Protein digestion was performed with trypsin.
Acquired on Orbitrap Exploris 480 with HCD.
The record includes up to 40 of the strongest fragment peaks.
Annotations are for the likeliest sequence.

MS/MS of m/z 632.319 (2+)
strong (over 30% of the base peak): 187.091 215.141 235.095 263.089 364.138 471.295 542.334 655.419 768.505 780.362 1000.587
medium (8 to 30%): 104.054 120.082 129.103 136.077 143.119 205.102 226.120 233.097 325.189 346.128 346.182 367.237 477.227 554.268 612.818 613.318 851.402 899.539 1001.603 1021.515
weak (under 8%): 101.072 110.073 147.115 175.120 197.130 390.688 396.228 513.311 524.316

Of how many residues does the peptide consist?
Residue count: 11.

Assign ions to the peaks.
147.12	y1
554.27	y4
780.36	y6
390.69	y6++
851.40	y7
1021.52	y9
129.10	y1-H2O
215.14	a2
104.05	immonium M
120.08	immonium F

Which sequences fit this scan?
1. ELGIAPEMFEK - probable, 90%
Probable co-eluting peptide: MMTMLLAPQVK [z=2] - b2 263.09, b3 364.14, y4 471.30, y5 542.33, y6 655.42, y7 768.51